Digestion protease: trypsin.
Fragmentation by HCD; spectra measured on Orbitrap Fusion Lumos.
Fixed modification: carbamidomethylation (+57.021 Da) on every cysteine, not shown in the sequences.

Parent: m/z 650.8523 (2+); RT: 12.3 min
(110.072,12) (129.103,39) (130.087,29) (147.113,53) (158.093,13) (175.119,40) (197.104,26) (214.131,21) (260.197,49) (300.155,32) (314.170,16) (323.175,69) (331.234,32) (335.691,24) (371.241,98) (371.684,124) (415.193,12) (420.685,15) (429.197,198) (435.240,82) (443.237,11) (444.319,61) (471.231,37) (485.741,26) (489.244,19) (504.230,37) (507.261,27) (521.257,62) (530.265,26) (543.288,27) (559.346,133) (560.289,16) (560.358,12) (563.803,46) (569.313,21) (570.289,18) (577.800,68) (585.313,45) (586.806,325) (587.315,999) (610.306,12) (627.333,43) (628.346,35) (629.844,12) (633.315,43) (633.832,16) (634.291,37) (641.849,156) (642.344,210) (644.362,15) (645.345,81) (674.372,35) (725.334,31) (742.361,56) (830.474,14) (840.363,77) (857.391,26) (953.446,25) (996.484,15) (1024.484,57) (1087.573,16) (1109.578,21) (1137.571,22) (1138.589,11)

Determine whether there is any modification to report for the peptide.
Yes, it has deamidation on N6.

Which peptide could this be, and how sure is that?
1) GRQERN[Deamidated]DIALK	firm, 99%

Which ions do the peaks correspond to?
642.344 → precursor-NH3++
429.197 → b7++
641.849 → precursor-H2O++
559.346 → y5+
371.684 → b6++
840.363 → b7-NH3+
577.800 → b10++
521.257 → b9++
444.319 → y4+
1024.484 → b9-NH3+
742.361 → b6+
147.113 → y1+
260.197 → y2+
627.333 → b5+
129.103 → y1-H2O+
471.231 → b4+
674.372 → y6+
331.234 → y3+
300.155 → int. DIA
725.334 → b6-NH3+
130.087 → y1-NH3+
485.741 → b8++
197.104 → b2-NH3+
857.391 → b7+
953.446 → b8-NH3+
1137.571 → b10-NH3+
214.131 → b2+
1087.573 → y9+
314.170 → b5++
420.685 → b7-NH3++
830.474 → y7+
610.306 → b5-NH3+
443.237 → a4+

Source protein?
Insulin receptor (INSR, P06213), residues 477 to 487.

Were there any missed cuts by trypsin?
The sequence shows 2: after R2 and R5.

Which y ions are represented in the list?
y1, y2, y3, y4, y5, y6, y7 and y9.

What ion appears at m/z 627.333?
The annotation at m/z 627.333 is b5+, which stands for the first 5 residues (GRQER), charge 1+.